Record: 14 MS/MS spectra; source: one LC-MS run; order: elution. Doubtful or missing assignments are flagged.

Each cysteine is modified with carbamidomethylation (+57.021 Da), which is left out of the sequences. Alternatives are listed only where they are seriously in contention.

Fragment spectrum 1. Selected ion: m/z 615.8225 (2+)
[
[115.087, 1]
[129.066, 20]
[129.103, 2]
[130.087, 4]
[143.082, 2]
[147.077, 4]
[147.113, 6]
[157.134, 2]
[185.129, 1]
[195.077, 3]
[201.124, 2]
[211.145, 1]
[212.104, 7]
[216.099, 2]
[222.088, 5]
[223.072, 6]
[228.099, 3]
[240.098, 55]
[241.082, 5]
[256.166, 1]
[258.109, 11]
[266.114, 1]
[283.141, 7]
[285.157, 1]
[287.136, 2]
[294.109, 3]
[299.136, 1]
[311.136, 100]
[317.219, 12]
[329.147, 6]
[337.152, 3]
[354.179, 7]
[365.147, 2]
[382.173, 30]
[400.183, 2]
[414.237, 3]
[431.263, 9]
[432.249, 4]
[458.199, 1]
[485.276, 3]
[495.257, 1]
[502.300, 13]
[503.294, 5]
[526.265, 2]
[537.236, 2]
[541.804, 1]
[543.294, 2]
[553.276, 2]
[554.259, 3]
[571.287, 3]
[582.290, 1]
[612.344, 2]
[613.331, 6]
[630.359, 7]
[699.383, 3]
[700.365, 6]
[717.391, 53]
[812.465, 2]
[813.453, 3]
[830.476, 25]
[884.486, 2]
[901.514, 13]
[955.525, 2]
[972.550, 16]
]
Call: EQAALSQANGIK with an M+1 precursor
Match confidence: fairly confident, 90%
Intensity explained: 81% | Observed mass: 1229.630 Da (M+1 peak)
Annotated peaks: {"b3-18": 311.136, "b2-18": 240.098, "y7": 717.391, "b4-18": 382.173, "y8": 830.476, "y10": 972.550, "y9": 901.514, "y5": 502.300, "y3": 317.219, "b2": 258.109, "y4": 431.263, "y6": 630.359, "y7-17": 700.365, "y6-17": 613.331, "b3": 329.147, "y1": 147.113, "b2-17": 241.082, "y1-17": 130.087, "y4-17": 414.237, "y8-17": 813.453, "y5-17": 485.276, "y7-18": 699.383, "int. SQ": 216.099, "int. AL-28": 157.134, "int. LS": 201.124, "y10-17": 955.525, "y1-18": 129.103, "b4": 400.183, "y9-17": 884.486, "y8-18": 812.465, "int. AA": 143.082, "int. SQA": 287.136, "y11-18^2": 541.804, "int. NGI": 285.157, "int. AAL": 256.166, "b5-18": 495.257, "b6-18": 582.290, "int. AL": 185.129, "int. AA-28": 115.087}

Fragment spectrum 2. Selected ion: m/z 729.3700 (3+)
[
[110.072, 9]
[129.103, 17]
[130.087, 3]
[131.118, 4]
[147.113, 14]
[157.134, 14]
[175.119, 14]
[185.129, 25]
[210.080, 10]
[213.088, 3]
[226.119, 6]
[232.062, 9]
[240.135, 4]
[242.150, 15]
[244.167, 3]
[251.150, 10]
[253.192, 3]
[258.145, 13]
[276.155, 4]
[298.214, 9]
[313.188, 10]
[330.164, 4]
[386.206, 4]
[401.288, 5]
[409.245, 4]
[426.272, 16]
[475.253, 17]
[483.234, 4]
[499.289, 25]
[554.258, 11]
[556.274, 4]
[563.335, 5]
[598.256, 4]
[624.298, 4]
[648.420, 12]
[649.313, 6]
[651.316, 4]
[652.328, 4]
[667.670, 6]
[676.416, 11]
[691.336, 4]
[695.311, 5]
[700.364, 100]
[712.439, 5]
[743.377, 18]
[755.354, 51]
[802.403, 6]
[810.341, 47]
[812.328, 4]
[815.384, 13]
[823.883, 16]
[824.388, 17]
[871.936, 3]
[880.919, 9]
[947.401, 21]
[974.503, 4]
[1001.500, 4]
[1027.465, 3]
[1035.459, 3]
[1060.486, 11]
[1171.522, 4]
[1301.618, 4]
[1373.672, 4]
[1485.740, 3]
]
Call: LALQLHPDRNPDDPQAQEK with an M+1 precursor
Match confidence: fairly confident, 90%
Intensity explained: 66% | Protein's organism: Homo sapiens | Observed mass: 2185.088 Da (M+1 peak)
Annotated peaks: {"y6": 700.364, "y13^2": 755.354, "b2": 185.129, "b13^2": 743.377, "y4": 475.253, "y14^2+i": 824.388, "y1-18": 129.103, "b4": 426.272, "y14^2": 823.883, "int. LQ": 242.150, "a2": 157.134, "y1": 147.113, "y2-18": 258.145, "y7": 815.384, "a6": 648.420, "int. PQAQE": 554.258, "b6": 676.416, "int. ALQ": 313.188, "int. LH": 251.150, "imm. H": 110.072, "b3": 298.214, "y17^3": 667.670, "int. PQ": 226.119, "y11^2": 649.313, "int. PDRNPD": 695.311, "y3-18": 386.206, "y2": 276.155, "int. PDRN": 483.234, "b4-17": 409.245, "int. PD": 213.088, "b13": 1485.740, "y9": 1027.465, "y1-17": 130.087}

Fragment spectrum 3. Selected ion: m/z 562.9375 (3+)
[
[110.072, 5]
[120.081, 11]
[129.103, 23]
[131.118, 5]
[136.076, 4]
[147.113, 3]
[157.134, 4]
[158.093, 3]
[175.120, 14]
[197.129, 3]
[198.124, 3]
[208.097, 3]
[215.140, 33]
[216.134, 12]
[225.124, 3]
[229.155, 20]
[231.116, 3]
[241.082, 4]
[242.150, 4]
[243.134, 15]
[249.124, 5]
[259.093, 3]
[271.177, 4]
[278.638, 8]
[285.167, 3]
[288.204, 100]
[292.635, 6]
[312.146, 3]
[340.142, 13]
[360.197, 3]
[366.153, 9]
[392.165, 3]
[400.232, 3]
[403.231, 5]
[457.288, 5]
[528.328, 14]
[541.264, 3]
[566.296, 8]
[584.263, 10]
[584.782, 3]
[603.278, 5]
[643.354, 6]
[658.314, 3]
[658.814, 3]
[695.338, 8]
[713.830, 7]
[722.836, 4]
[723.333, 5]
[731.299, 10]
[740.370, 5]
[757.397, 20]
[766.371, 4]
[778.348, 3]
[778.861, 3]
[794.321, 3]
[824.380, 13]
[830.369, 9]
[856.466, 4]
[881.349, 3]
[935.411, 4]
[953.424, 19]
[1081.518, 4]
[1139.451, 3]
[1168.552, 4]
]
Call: LQEFSKEEEYDIR with an M+1 precursor
Match confidence: tentative, 60%
Runners-up: LQ(deam)EFSKEEEYDIR (doubtful, 30%)
Either deamidation, or the instrument picked a heavier isotope.
Observed mass: 1685.791 Da (M+1 peak)
Annotated peaks for the leading candidate: {"y2": 288.204, "y7": 953.424, "y1": 175.120, "y6": 824.380, "int. SK": 216.134, "imm. F": 120.081, "y5": 695.338, "y4": 566.296, "y11-18^2": 713.830, "y3": 403.231, "y11^2+i": 723.333, "y2-17": 271.177, "y9": 1168.552, "b2": 242.150, "y8": 1081.518, "y7-18": 935.411, "y11^2": 722.836, "int. EE-18": 241.082, "imm. Y": 136.076, "y9^2": 584.782, "y8^2": 541.264, "y10^2+i": 658.814, "y10^2": 658.314, "b2-17": 225.124, "y12-17^2": 778.348, "int. SK-18": 198.124, "int. EE": 259.093, "y1-17": 158.093}

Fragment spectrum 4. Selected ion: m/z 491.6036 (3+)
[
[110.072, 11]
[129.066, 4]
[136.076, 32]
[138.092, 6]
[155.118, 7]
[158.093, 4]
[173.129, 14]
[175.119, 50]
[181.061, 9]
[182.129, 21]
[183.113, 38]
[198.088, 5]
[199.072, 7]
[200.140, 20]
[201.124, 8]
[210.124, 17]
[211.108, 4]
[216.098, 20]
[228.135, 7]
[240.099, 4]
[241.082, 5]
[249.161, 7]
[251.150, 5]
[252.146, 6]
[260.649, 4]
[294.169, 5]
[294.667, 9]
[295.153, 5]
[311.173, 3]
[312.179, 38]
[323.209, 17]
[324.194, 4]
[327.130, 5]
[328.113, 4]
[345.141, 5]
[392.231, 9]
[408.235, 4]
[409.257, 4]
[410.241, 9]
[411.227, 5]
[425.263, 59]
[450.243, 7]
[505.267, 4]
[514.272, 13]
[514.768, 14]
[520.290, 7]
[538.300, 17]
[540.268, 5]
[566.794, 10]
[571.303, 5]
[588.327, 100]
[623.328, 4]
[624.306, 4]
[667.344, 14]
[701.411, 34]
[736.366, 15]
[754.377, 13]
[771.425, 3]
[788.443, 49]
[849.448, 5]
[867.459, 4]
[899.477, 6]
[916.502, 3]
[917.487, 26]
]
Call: QVLSQQ(deam)SLYLHR
Match confidence: leaning, 70%
Runners-up: QVLSQ(deam)QSLYLHR (doubtful, 30%)
Too few site-determining ions to place the modification firmly.
Observed mass: 1471.789 Da
Annotated peaks for the leading candidate: {"y4": 588.327, "y3": 425.263, "y1": 175.119, "y6": 788.443, "int. LS-18": 183.113, "y2": 312.179, "y5": 701.411, "imm. Y": 136.076, "y7": 917.487, "int. SQ": 216.098, "a2": 200.140, "b5-18": 538.300, "b3-18": 323.209, "b2-18": 210.124, "int. LS-28": 173.129, "y8-17^2": 514.768, "b6-18": 667.344, "y8-18^2": 514.272, "b7-18": 754.377, "imm. H": 110.072, "y9^2": 566.794, "y4^2": 294.667, "b4-18": 410.241, "int. LS": 201.124, "y7-18^2": 450.243, "b2": 228.135, "y7-18": 899.477, "int. SQQ(deam)": 345.141, "int. SQQ(deam)-18": 327.130, "y4-17": 571.303, "int. LH": 251.150, "y2-17": 295.153, "y2-18": 294.169, "int. SQ-18": 198.088, "b4-17": 411.227, "y1-17": 158.093, "b2-17": 211.108, "y3-17": 408.235, "b8-18": 867.459, "b3-17": 324.194, "y6-17": 771.425}

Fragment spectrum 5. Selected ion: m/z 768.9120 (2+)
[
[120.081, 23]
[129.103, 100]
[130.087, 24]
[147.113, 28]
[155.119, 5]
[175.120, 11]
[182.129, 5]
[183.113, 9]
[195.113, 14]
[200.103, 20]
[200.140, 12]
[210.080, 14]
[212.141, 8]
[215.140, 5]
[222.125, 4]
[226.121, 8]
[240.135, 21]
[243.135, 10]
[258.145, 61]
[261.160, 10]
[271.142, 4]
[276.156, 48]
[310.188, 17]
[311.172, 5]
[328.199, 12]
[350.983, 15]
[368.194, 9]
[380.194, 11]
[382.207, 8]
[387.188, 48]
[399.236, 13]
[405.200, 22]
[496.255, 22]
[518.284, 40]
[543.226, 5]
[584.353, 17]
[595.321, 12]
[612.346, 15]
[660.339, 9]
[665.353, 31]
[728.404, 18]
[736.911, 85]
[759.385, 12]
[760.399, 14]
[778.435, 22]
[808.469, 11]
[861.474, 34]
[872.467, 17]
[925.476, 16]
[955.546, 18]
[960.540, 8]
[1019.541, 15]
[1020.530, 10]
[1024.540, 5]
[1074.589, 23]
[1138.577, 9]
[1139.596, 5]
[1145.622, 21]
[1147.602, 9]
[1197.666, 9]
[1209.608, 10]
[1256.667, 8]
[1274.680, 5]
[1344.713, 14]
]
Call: KAQANVM(ox)LFLEEK
Match confidence: confident, 99%
Intensity explained: 84% | Observed mass: 1535.809 Da
Annotated peaks: {"y1-18": 129.103, "p-64^2": 736.911, "y2-18": 258.145, "y2": 276.156, "y3-18": 387.188, "y4": 518.284, "y7-64": 861.474, "y5": 665.353, "y1": 147.113, "y1-17": 130.087, "y9-64": 1074.589, "imm. F": 120.081, "y6": 778.435, "b5-17": 496.255, "y3": 405.200, "y10-64": 1145.622, "int. AQ": 200.103, "b3-18": 310.188, "a6": 584.353, "b8": 872.467, "y7": 925.476, "b9": 1019.541, "b6": 612.346, "p-17^2": 760.399, "y12-64": 1344.713, "b4": 399.236, "b2": 200.140, "b6-17": 595.321, "b7": 759.385, "b3": 328.199, "b7^2": 380.194, "b8-64": 808.469, "y10": 1209.608, "int. LF": 261.160, "int. LE": 243.135, "b11-64": 1197.666, "b2-17": 183.113, "y11-18^2": 660.339, "y9": 1138.577, "b4-17": 382.207, "y8-64": 960.540, "b2-18": 182.129, "y8": 1024.540, "b3-17": 311.172, "int. LE-28": 215.140, "int. AQA": 271.142}

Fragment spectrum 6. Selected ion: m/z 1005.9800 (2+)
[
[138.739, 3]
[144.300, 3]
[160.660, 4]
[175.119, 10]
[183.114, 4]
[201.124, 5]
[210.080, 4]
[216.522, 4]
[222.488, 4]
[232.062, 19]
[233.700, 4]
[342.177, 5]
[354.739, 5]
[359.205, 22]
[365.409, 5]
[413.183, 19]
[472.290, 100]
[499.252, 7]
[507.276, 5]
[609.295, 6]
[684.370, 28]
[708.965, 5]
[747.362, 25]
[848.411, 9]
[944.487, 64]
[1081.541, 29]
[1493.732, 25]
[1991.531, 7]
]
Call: VTNTTPWEHPYPDLPSR with an M+1 precursor
Match confidence: tentative, 45%
Runners-up: VTN(deam)TTPWEHPYPDLPSR (tentative, 40%)
Either deamidation, or the instrument picked a heavier isotope.
Observed mass: 2009.945 Da (M+1 peak)
Annotated peaks for the leading candidate: {"y4": 472.290, "y8": 944.487, "y9": 1081.541, "y6": 684.370, "y12": 1493.732, "y12^2": 747.362, "y3": 359.205, "int. PWE": 413.183, "y1": 175.119, "y14^2": 848.411, "b5-18": 499.252, "y3-17": 342.177, "b2": 201.124, "b2-18": 183.114}

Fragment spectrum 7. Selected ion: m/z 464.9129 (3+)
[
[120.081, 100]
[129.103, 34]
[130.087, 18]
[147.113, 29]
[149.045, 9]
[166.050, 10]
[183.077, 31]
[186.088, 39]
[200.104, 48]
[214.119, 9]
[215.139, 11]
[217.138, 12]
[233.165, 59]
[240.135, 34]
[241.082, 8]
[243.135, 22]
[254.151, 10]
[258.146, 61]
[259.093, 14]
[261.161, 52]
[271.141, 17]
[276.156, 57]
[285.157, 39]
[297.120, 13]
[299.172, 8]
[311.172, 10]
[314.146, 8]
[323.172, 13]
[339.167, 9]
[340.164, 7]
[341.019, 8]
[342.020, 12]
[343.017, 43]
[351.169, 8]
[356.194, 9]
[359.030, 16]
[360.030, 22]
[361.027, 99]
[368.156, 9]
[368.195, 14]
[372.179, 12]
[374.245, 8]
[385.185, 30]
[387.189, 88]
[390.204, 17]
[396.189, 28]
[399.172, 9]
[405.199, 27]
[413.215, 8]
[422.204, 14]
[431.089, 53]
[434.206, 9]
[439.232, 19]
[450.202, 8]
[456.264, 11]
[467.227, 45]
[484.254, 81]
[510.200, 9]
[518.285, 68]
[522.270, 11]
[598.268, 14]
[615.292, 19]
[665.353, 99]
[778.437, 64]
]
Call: AQANVMLFLEEK
Match confidence: confident, 99%
Intensity explained: 70% | Observed mass: 1391.717 Da
Annotated peaks: {"imm. F": 120.081, "y5": 665.353, "y3-18": 387.189, "b5": 484.254, "y4": 518.285, "y6": 778.437, "y2-18": 258.146, "int. LF-28": 233.165, "y2": 276.156, "int. LF": 261.161, "b2": 200.104, "b5-17": 467.227, "int. ANV": 285.157, "int. AN": 186.088, "y1-18": 129.103, "b2-17": 183.077, "b4": 385.185, "y1": 147.113, "y3": 405.199, "int. LE": 243.135, "b6": 615.292, "y1-17": 130.087, "int. FLE": 390.204, "b3": 271.141, "int. EE": 259.093, "b6-17": 598.268, "int. LEE": 372.179, "int. LE-28": 215.139, "int. NV": 214.119, "b4-17": 368.156, "int. EE-18": 241.082, "int. QAN": 314.146, "int. QANV": 413.215, "int. LFL": 374.245}

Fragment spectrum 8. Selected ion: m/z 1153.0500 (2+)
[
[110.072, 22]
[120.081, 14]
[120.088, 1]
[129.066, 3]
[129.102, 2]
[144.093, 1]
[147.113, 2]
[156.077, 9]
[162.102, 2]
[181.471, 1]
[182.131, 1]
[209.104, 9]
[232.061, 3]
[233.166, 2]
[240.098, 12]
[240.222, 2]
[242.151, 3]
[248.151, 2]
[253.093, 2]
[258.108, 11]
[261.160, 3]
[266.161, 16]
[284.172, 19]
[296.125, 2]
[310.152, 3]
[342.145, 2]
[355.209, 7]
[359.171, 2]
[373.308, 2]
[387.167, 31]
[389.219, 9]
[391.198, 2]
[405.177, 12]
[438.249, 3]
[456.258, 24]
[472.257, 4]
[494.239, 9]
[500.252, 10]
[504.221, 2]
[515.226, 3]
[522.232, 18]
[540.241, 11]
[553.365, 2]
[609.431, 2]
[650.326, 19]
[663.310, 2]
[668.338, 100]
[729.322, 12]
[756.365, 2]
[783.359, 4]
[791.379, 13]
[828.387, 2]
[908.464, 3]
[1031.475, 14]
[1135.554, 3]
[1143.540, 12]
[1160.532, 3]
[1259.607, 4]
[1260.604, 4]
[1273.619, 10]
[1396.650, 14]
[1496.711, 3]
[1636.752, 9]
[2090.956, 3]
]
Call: EQFLQYVHDITFDPDTAHK with an M+1 precursor
Match confidence: fairly confident, 90%
Intensity explained: 83% | Protein's organism: Homo sapiens | Observed mass: 2304.085 Da (M+1 peak)
Annotated peaks: {"y6": 668.338, "b3-18": 387.167, "y4": 456.258, "imm. H": 110.072, "y2": 284.172, "y6-18": 650.326, "int. PDTAH": 522.232, "y2-18": 266.161, "y12": 1396.650, "y9": 1031.475, "imm. F": 120.081, "b6-18": 791.379, "b2-18": 240.098, "p-18^2": 1143.540, "b3": 405.177, "b2": 258.108, "b10": 1273.619, "b4-18": 500.252, "b13": 1636.752, "int. QFL": 389.219, "int. AH": 209.104, "y3": 355.209, "y11+i": 1260.604, "y7": 783.359, "y11": 1259.607, "b9": 1160.532, "int. YVHD": 515.226, "b7": 908.464, "int. LQ": 242.151, "int. FL": 261.160, "int. TAH": 310.152, "y4-18": 438.249, "int. QYV": 391.198, "int. HD": 253.093, "y1-18": 129.102, "int. FL-28": 233.166, "y1": 147.113}

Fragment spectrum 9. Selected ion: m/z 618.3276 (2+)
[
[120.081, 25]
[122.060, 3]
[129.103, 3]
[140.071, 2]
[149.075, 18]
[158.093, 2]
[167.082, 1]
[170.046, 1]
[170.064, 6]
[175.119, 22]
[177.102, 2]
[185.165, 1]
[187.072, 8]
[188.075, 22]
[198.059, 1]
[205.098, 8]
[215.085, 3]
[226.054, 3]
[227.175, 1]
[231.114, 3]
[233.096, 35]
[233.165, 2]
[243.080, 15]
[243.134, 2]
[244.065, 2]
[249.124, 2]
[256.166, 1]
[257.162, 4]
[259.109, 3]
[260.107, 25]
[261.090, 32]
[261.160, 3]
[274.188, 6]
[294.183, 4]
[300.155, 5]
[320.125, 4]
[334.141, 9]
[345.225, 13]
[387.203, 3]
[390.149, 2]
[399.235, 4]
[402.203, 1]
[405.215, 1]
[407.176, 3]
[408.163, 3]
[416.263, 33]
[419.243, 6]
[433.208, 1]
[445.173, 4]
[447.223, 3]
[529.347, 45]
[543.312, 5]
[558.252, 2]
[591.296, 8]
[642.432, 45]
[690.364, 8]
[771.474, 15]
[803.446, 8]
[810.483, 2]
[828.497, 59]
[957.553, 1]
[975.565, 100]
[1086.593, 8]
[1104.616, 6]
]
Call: MQ(deam)FGELLAAVR
Match confidence: confident, 98%
Intensity explained: 76% | Observed mass: 1234.641 Da
Annotated peaks: {"y9": 975.565, "y8": 828.497, "y6": 642.432, "y5": 529.347, "a2": 233.096, "y4": 416.263, "b2": 261.090, "imm. F": 120.081, "y1": 175.119, "b2-18": 243.080, "y7": 771.474, "y3": 345.225, "int. Q(deam)FG": 334.141, "int. GE": 187.072, "y10-18": 1086.593, "int. FG": 205.098, "y10": 1104.616, "y2": 274.188, "int. GEL": 300.155, "y2-17": 257.162, "y4-17": 399.235, "b3": 408.163, "int. FGEL": 447.223, "b2-17": 244.065, "b3-18": 390.149, "int. EL": 243.134, "y1-17": 158.093, "int. FG-28": 177.102, "y8-18": 810.483, "y9-18": 957.553, "int. LL": 227.175, "int. LAA": 256.166}

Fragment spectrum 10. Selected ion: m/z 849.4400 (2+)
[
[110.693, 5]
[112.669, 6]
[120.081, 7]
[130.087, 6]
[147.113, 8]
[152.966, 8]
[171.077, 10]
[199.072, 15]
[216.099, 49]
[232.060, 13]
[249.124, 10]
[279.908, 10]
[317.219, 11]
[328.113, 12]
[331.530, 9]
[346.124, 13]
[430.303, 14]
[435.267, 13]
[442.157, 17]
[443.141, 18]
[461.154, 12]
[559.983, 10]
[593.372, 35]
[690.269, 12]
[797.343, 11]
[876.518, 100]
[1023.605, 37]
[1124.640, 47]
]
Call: N(deam)TEDITFPSVYIGLK
Match confidence: confident, 98%
Intensity explained: 67% | Protein's organism: Homo sapiens | Observed mass: 1696.865 Da
Annotated peaks: {"y8": 876.518, "y10": 1124.640, "y9": 1023.605, "y5": 593.372, "b4-18": 443.141, "b2-18": 199.072, "y4": 430.303, "b3": 346.124, "b4": 461.154, "b3-18": 328.113, "y3": 317.219, "int. TF": 249.124, "y1": 147.113, "imm. F": 120.081, "y1-17": 130.087}

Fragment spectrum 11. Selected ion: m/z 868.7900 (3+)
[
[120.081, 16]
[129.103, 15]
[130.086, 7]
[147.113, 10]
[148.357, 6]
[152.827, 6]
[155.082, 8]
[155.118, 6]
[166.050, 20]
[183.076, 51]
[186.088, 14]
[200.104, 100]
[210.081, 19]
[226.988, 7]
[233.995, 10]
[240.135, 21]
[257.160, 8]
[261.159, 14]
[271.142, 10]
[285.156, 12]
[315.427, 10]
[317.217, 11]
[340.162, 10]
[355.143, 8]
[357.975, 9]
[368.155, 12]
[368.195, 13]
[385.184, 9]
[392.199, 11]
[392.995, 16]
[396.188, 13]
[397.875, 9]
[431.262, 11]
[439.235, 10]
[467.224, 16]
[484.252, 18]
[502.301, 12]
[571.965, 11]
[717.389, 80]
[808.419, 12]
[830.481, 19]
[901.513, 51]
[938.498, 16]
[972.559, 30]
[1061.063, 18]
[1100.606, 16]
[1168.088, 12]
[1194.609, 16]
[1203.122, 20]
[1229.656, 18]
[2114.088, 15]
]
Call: AQANVMLFLEEKEQAALSQANGIK with an M+1 precursor
Match confidence: fairly confident, 90%
Intensity explained: 66% | Observed mass: 2603.348 Da (M+1 peak)
Annotated peaks: {"b2": 200.104, "y7": 717.389, "b2-17": 183.076, "y9": 901.513, "y10": 972.559, "y8": 830.481, "b5": 484.252, "y12": 1229.656, "y17^2": 938.498, "b5-17": 467.224, "y11": 1100.606, "imm. F": 120.081, "y1-18": 129.103, "int. AN": 186.088, "int. LF": 261.159, "y5": 502.301, "y15^2": 808.419, "int. ANV": 285.156, "b4-17": 368.155, "y3": 317.217, "y4": 431.262, "int. MLF": 392.199, "y1": 147.113, "b3": 271.142, "b4": 385.184, "y1-17": 130.086}

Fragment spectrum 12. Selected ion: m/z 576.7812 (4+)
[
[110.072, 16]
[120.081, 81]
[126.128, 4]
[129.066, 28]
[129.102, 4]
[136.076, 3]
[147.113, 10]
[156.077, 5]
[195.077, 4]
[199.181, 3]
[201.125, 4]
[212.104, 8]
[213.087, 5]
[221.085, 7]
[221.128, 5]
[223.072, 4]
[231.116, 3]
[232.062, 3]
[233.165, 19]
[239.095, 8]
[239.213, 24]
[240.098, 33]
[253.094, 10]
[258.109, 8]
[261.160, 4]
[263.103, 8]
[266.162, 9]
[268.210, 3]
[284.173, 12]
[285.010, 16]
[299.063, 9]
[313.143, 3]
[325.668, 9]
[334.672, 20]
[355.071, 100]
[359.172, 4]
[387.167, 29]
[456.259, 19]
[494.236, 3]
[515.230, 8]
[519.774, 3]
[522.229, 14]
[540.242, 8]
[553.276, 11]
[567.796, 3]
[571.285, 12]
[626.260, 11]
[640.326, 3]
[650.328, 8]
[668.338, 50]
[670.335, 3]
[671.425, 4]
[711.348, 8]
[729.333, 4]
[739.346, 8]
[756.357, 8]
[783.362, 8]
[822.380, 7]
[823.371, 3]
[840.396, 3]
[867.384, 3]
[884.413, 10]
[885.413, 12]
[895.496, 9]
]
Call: EQFLQYVHDITFDPDTAHK
Match confidence: fairly confident, 90%
Intensity explained: 55% | Protein's organism: Homo sapiens | Observed mass: 2303.096 Da
Annotated peaks: {"imm. F": 120.081, "y6": 668.338, "b2-18": 240.098, "b3-18": 387.167, "y6^2": 334.672, "y4": 456.259, "int. FL-28": 233.165, "imm. H": 110.072, "int. PDTAH": 522.229, "y15-17^2": 885.413, "y5": 571.285, "y2": 284.173, "y5-18": 553.276, "y1": 147.113, "int. HD": 253.094, "y6-18^2": 325.668, "y2-18": 266.162, "int. YVHD": 515.230, "y6-18": 650.328, "y7": 783.362, "b2": 258.109, "int. FD": 263.103, "int. DP": 213.087, "y1-18": 129.102, "int. FL": 261.160, "imm. Y": 136.076}

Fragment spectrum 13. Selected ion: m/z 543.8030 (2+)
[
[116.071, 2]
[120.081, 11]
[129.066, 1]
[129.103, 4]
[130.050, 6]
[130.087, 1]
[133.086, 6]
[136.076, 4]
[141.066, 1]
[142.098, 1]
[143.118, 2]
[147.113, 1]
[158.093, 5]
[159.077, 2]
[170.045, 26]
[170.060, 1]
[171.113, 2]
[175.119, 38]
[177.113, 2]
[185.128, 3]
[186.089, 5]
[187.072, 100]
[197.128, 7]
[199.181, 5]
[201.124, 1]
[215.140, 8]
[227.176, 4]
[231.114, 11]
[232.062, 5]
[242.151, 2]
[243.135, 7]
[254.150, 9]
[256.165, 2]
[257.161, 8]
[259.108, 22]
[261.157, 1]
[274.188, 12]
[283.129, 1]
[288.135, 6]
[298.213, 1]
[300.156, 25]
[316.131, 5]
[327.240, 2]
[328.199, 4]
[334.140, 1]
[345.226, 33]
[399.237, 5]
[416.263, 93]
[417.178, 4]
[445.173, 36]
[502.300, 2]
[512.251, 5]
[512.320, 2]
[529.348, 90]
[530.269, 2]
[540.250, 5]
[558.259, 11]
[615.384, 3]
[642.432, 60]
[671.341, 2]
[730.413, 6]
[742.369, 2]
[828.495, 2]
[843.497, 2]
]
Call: (pyro)-QFGELLAAVR
Match confidence: confident, 99%
Intensity explained: 85% | Observed mass: 1085.591 Da
Annotated peaks: {"int. GE": 187.072, "y4": 416.263, "y5": 529.348, "y6": 642.432, "y1": 175.119, "b4": 445.173, "y3": 345.226, "int. GEL": 300.156, "b2": 259.108, "y2": 274.188, "b5": 558.259, "a2": 231.114, "imm. F": 120.081, "int. EL-28": 215.140, "y2-17": 257.161, "int. EL": 243.135, "a3": 288.135, "int. LL-28": 199.181, "y4-17": 399.237, "y1-17": 158.093, "b5-18": 540.250, "b3": 316.131, "a4": 417.178, "y3-17": 328.199, "int. LL": 227.176, "int. LA": 185.128, "int. AV-28": 143.118, "int. AV": 171.113, "int. LAA": 256.165, "y8": 828.495, "int. GE-28": 159.077, "b6": 671.341, "y5-17": 512.320, "int. AAV": 242.151, "int. LLA": 298.213, "int. FGE": 334.140}

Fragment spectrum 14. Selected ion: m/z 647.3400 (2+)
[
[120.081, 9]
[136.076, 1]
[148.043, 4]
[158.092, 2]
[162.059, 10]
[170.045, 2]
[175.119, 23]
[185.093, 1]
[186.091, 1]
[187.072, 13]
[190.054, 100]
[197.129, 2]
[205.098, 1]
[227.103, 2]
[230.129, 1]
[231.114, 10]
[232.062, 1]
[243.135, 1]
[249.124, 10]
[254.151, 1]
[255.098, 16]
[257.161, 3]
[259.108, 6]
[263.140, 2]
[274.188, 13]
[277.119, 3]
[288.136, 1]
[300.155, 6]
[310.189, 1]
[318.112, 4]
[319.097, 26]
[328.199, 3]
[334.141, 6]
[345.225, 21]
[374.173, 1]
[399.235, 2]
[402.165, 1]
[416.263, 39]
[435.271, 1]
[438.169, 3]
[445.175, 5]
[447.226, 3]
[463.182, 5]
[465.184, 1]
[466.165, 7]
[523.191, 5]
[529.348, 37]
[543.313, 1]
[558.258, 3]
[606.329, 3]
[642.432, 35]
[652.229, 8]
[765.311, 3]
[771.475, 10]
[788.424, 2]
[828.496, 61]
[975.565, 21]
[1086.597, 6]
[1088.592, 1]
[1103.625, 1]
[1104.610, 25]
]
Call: (carb)-M(ox)QFGELLAAVR
Match confidence: confident, 99%
Intensity explained: 53% | Observed mass: 1292.665 Da
Annotated peaks: {"y8": 828.496, "y4": 416.263, "y5": 529.348, "y6": 642.432, "y1": 175.119, "y9": 975.565, "y3": 345.225, "y2": 274.188, "int. GE": 187.072, "y7": 771.475, "imm. F": 120.081, "int. FGE": 334.141, "int. GEL": 300.155, "y10-17": 1086.597, "y3-17": 328.199, "y2-17": 257.161, "int. FGEL": 447.226, "y1-17": 158.092, "y4-17": 399.235, "int. FG": 205.098, "y10": 1103.625, "y10-18^2": 543.313, "int. EL": 243.135}

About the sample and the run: The sample under study is from Homo sapiens. Protease: trypsin. Peptide fragmentation: HCD.